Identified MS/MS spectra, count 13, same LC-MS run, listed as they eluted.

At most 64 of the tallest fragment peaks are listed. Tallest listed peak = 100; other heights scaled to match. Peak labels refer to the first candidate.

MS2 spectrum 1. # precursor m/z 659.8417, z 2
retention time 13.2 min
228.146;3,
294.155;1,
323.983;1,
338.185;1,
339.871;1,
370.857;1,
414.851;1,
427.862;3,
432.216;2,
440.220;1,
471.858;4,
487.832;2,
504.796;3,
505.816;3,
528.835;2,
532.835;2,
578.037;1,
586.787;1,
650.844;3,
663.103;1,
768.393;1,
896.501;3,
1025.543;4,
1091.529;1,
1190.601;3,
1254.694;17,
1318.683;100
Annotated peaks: b2 = 228.146, b4 = 440.220, b10²⁺ = 586.787, precursor-H2O²⁺ = 650.844, b7 = 768.393, b8 = 896.501, b9 = 1025.543, y9 = 1091.529
Leading candidate: ARPDAEKKEM(+15.99)K [probable]
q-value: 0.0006; Protein match: Actin-related protein 2/3 complex subunit 2 (ARPC2, O15144); Order taken from the database: A1-R2, P3-D4, A5-K7

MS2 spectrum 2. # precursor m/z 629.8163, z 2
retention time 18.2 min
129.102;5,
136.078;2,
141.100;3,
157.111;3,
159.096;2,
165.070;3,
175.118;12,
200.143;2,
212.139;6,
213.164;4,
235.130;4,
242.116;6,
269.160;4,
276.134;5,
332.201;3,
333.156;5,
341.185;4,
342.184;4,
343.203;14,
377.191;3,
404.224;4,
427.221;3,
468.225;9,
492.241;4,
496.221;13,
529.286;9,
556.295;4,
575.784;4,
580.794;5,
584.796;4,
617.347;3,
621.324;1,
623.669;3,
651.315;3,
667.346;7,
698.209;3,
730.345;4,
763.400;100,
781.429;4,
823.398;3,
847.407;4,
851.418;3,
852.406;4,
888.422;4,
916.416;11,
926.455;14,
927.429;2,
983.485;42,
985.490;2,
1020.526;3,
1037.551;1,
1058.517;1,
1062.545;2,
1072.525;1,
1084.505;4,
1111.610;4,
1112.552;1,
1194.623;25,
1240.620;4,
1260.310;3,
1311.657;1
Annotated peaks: Imm-Y = 136.078, y1 = 175.118, b2-CH4SO = 212.139, b3-CH4SO = 269.160, b2 = 276.134, b3 = 333.156, y3 = 343.203, a4 = 468.225, y8²⁺ = 492.241, b4 = 496.221, y4 = 529.286, y9²⁺ = 556.295, b6 = 730.345, y6 = 763.400, b7 = 916.416, y7 = 926.455, y8 = 983.485, b9 = 1084.505
Leading candidate: M(+15.99)KGYPHWPAR [probable]
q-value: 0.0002; Order taken from the database: P5-H6, P8-A9

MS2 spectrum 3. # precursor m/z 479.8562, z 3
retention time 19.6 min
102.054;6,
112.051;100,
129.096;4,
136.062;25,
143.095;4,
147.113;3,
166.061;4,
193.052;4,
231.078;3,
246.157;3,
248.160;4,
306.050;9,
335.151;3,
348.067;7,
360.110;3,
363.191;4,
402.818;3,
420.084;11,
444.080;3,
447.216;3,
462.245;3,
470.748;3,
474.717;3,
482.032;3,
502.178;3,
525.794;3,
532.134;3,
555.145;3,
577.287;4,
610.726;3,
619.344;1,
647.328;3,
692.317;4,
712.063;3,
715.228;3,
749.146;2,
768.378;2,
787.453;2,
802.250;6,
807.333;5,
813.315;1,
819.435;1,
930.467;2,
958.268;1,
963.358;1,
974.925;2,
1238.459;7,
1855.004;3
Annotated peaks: Imm-E = 102.054, y1 = 147.113, y2 = 248.160, y3 = 363.191, b5 = 502.178, y5 = 577.287, y6 = 692.317, y7 = 807.333
Leading candidate: AAEDDEDDDVDTK [probable]
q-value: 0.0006; Protein match: Prothymosin alpha (PTMA, P06454); Order taken from the database: A1-D5, D9-V10

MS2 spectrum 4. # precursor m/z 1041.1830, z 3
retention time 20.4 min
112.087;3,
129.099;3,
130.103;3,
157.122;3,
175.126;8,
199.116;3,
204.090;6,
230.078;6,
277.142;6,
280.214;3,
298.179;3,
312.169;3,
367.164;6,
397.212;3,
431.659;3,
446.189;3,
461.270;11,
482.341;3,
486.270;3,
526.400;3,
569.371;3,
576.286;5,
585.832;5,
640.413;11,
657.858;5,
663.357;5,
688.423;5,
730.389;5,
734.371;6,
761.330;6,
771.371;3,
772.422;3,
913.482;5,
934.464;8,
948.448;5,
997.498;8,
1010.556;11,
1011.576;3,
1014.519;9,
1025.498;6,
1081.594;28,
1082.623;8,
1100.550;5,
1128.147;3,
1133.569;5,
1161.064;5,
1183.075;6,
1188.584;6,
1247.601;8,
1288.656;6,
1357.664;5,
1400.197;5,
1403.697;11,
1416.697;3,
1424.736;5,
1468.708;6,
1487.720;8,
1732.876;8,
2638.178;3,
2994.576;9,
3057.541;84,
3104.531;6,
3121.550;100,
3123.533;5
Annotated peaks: Imm-R-NH3 = 112.087, y4 = 461.270, b4 = 482.341, b5 = 569.371, b6 = 640.413, b13²⁺ = 663.357, b10 = 1010.556, b11 = 1081.594, y9 = 1133.569, b22-H2O²⁺ = 1183.075, y10 = 1247.601, y12 = 1403.697, precursor = 3121.550
Leading candidate: RVIISAPSADAPM(+15.99)FVM(+15.99)GVNHEKYDNSLK [probable]
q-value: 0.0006; Protein match: Glyceraldehyde-3-phosphate dehydrogenase (GAPDH, P04406); Order taken from the database: R1-I4, P7-D10, P12-M13, F14-M16, G17-V18, H20-D24, N25-K28

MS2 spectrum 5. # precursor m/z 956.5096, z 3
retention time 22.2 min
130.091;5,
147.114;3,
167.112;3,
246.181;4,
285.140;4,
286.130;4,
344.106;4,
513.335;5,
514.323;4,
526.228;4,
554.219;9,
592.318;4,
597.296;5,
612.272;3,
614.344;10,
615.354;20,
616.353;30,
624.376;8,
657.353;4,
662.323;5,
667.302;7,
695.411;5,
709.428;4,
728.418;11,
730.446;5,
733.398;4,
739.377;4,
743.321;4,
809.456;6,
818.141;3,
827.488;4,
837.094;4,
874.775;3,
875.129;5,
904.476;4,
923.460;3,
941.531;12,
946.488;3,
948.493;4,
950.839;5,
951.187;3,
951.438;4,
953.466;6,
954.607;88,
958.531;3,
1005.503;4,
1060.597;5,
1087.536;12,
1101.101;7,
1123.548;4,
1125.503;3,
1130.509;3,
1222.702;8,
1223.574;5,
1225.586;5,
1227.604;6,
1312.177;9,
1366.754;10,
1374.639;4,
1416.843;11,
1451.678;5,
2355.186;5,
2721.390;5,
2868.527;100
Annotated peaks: y1 = 147.114, y2 = 246.181, y5 = 513.335, b5 = 554.219, b6 = 667.302, b8 = 923.460, precursor-NH3³⁺ = 950.839, y18²⁺ = 1101.101, b10 = 1223.574, y12 = 1416.843, b12 = 1451.678, b19 = 2355.186, b23 = 2721.390
Leading candidate: ASEEHLKQHYIDLKDRPFFPGLVK [probable]
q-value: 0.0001; Order taken from the database: A1-H5, K7-Q8, H9-Y10, I11-D12, L13-F19, P20-L22

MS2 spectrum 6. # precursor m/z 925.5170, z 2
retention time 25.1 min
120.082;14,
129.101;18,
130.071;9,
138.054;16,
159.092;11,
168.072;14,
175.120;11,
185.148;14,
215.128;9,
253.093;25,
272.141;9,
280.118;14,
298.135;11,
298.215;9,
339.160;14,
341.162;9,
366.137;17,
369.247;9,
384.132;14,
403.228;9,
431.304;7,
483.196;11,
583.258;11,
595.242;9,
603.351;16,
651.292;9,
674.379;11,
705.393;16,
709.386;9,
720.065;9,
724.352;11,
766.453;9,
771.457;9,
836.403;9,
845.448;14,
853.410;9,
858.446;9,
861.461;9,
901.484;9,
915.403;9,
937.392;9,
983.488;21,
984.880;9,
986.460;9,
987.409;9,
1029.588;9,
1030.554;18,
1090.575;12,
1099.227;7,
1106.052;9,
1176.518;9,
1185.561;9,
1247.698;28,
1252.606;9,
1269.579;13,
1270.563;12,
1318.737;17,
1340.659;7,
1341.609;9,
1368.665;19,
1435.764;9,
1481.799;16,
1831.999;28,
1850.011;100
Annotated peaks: Imm-F = 120.082, b3 = 298.215, b4 = 369.247, y3 = 431.304, b6 = 603.351, y7 = 845.448, y9 = 1029.588, y11 = 1247.698, y12 = 1318.737, y13 = 1481.799
Leading candidate: ALLAYAFALAGNQDKRK [probable]
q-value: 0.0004; Protein match: Alpha-2-macroglobulin (A2M, P01023); Order taken from the database: A1-L3, F7-A8, L9-A10, G11-D14, K15-K17

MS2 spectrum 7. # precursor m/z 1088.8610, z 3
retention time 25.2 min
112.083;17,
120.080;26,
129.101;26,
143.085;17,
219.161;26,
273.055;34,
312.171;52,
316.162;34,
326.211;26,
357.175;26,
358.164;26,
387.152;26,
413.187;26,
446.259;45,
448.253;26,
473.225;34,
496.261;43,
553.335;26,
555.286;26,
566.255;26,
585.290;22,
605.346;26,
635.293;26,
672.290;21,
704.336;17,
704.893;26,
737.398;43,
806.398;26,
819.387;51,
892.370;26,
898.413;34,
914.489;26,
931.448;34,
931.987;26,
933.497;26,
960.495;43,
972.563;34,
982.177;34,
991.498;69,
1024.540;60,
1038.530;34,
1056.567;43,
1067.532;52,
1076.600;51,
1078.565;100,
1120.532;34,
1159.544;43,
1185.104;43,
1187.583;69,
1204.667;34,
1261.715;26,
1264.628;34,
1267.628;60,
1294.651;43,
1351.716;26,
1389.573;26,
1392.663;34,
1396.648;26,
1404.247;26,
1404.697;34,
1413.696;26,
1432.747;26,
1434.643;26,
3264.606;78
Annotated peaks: Imm-F = 120.080, b4 = 387.152, y9²⁺ = 496.261, y7 = 806.398, b8 = 819.387, y9 = 991.498, precursor-CH4SO³⁺ = 1067.532, y10 = 1120.532, y20²⁺ = 1159.544, y11 = 1267.628, b25²⁺ = 1396.648
Leading candidate: AAEDYGVIKTDMFQTVDLFEGKDM(+15.99)AAVQR [probable]
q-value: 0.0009; Protein match: Transgelin (TAGLN, Q01995); Order taken from the database: A1-D4, Y5-I8, T10-L18, G21-K22, D23-A25, A26-R29

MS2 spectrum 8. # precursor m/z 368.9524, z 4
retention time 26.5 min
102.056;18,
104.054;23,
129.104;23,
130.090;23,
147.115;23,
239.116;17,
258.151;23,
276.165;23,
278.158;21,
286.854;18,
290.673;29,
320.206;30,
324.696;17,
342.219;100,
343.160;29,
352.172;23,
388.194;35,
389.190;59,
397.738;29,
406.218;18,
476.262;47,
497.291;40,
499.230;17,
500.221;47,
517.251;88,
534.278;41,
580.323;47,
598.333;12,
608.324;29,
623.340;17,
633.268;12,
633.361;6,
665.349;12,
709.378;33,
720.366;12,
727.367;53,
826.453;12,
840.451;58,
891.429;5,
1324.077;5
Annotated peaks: Imm-E = 102.056, Imm-M = 104.054, y1-H2O = 129.104, y1-NH3 = 130.090, y1 = 147.115, y2 = 278.158, y3-NH3 = 389.190, y3 = 406.218, b4 = 497.291, y4-NH3 = 517.251, y4 = 534.278, b5-H2O = 580.323, b5 = 598.333
Leading candidate: RKPDTIEVQQMK [secure]
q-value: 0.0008; Order taken from the database: R1-D4, I6-V8

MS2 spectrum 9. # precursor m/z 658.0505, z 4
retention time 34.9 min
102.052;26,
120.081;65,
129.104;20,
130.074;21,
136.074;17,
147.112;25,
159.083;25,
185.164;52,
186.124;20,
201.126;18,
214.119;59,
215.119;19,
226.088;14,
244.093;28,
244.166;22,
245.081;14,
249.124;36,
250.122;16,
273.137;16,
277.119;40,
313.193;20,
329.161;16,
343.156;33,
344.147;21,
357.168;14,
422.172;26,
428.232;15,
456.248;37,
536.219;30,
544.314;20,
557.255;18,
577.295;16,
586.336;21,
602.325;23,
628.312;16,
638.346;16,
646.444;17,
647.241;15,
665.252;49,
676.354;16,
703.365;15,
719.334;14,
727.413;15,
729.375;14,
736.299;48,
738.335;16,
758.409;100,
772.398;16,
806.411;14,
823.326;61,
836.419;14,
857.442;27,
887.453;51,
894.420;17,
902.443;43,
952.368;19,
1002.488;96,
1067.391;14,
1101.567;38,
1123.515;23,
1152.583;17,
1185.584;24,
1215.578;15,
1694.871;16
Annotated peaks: Imm-F = 120.081, y1 = 147.112, a2 = 185.164, y3 = 422.172, b4 = 456.248, y4 = 536.219, b6-H2O = 638.346, y5-H2O = 647.241, y5 = 665.252, y6 = 736.299, y7 = 823.326, y8 = 952.368, y9 = 1067.391
Leading candidate: LVNEVTEFAKTC(+57.02)VADESAENC(+57.02)DK [probable]
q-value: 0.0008; Protein match: Albumin (ALB, P02768); Order taken from the database: L1-E4, V5-A14, C21-D22

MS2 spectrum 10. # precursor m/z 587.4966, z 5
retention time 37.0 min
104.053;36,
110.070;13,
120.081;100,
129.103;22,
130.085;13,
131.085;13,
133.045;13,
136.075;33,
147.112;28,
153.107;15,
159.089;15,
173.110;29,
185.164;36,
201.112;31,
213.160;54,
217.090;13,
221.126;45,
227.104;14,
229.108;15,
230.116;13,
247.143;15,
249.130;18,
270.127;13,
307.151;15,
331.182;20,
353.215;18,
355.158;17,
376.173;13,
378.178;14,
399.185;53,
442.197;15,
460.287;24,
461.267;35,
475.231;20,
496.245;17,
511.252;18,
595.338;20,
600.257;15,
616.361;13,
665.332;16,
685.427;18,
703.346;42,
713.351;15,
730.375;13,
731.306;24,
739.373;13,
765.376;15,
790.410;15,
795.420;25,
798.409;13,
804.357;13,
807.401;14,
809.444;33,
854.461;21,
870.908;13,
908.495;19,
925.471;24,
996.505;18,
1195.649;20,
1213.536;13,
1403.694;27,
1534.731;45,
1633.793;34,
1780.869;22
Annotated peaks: Imm-M = 104.053, Imm-H = 110.070, Imm-F = 120.081, y1-H2O = 129.103, y1-NH3 = 130.085, Imm-Y = 136.075, y1 = 147.112, a2 = 185.164, b2 = 213.160, internal ADAP = 355.158, internal PSADA = 442.197, y4 = 461.267, y11-NH3²⁺ = 665.332, y6 = 739.373, b9 = 854.461, y8 = 996.505, y12 = 1403.694, y13 = 1534.731, y14 = 1633.793, y15 = 1780.869
Leading candidate: VIISAPSADAPMFVMGVNHEKYDNSLK [probable]
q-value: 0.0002; Protein match: Glyceraldehyde-3-phosphate dehydrogenase (GAPDH, P04406); Order taken from the database: V1-I2, I3-D9, A10-M12, G16-H19, E20-K21, Y22-D23, N24-L26

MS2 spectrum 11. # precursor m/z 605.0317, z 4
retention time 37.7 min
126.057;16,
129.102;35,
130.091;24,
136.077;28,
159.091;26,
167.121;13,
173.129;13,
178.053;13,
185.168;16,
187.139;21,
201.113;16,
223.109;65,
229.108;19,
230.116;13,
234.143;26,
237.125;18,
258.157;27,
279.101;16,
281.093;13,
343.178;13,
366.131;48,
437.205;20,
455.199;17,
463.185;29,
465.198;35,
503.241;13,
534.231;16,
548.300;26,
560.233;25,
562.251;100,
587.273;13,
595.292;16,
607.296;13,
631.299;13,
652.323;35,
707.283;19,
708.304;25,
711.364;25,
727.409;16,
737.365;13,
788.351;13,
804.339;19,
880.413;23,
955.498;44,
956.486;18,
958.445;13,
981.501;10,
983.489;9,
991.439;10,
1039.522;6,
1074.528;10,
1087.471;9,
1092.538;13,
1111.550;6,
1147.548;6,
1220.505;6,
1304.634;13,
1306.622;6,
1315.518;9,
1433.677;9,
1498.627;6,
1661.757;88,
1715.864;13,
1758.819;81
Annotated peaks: y1-H2O = 129.102, Imm-Y = 136.077, a2 = 223.109, y2 = 234.143, b3 = 366.131, a4 = 437.205, internal PPME = 455.199, b4 = 465.198, y5 = 548.300, b5 = 562.251, y10-H2O²⁺ = 595.292, internal PMEPDH = 707.283, y6 = 711.364, y8 = 955.498, y9-H2O = 1074.528, y9 = 1092.538, y11 = 1304.634, y12 = 1433.677, y14 = 1661.757, y15 = 1758.819
Leading candidate: SYDVPPPPMEPDHPFYSNISK [secure]
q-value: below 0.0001; Order taken from the database: S1-D3, P8-M9, P11-D12, P14-F15, S17-I19, S20-K21

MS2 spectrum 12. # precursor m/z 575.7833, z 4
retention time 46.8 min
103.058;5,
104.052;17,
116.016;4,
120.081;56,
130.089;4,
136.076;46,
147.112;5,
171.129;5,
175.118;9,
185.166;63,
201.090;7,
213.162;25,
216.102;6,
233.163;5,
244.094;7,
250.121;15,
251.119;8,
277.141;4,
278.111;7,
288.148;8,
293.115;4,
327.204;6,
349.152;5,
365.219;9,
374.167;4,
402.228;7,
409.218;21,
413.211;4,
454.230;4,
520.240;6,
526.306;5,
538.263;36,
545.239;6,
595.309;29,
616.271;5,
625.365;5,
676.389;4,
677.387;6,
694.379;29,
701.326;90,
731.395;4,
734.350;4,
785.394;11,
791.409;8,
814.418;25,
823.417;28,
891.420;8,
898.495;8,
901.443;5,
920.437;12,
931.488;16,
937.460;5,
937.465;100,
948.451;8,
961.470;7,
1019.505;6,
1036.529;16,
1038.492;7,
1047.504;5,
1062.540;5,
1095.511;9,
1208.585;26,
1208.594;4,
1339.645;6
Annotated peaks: Imm-M = 104.052, Imm-F = 120.081, Imm-Y = 136.076, y1 = 175.118, a2 = 250.121, b2 = 278.111, b3 = 349.152, y3 = 409.218, y4 = 538.263, y5 = 701.326, y6 = 814.418, b8 = 891.420, b16-H2O²⁺ = 937.460, y7 = 961.470, b9 = 1038.492, b11 = 1208.594, b12 = 1339.645
Leading candidate: NYAEAKDVFLGMFLYEYAR [secure]
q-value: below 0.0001; Protein match: Albumin (ALB, P02768); Order taken from the database: N1-Y2, E4-V8, L10-G11, Y17-A18

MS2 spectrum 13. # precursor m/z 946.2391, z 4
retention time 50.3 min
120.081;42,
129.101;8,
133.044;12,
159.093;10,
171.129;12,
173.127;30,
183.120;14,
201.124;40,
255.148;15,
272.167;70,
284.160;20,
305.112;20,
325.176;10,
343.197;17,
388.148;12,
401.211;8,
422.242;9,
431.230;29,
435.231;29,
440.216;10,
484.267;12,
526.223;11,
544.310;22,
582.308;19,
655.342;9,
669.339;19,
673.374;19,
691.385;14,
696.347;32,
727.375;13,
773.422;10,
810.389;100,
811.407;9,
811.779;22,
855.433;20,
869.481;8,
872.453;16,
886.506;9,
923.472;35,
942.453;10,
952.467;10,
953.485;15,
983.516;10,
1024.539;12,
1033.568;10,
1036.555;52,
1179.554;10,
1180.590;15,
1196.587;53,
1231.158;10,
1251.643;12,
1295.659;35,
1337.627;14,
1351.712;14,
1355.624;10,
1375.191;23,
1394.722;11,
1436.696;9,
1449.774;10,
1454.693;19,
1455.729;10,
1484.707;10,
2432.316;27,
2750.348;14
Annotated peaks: Imm-F = 120.081, Imm-C(cam) = 133.044, internal TV-CO = 173.127, internal TV = 201.124, y2-NH3 = 255.148, internal PSV = 284.160, internal TVAA = 343.197, internal PSVF = 431.230, y3 = 435.231, internal PSVFI = 544.310, y4 = 582.308, internal PSVFIF = 691.385, y5 = 696.347, y6 = 810.389, y7 = 923.472, y8 = 1036.555, y9-NH3 = 1179.554, y9 = 1196.587, y10 = 1295.659, y11 = 1394.722
Leading candidate: GTVAAPSVFIFPPSDEQLKSGTASVVC(+57.02)LLNNFYPR [probable]
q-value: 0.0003; Protein match: Immunoglobulin kappa light chain (P0DOX7); Order taken from the database: G1-S24, Y33-R35

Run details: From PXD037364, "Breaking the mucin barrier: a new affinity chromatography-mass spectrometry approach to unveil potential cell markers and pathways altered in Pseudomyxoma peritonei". Species listed for the study: Homo sapiens and Trypanosoma cruzi cruzi. Mucin homogenised, Con A then albumin/IgG depletion columns, acetone precipitation, EasyPep trypsin digestion; nanoLC on TripleTOF 6600+, pooled DDA runs for spectral library, samples by SWATH DIA. Digestion protease: trypsin. Mass spectrometer: TripleTOF 6600.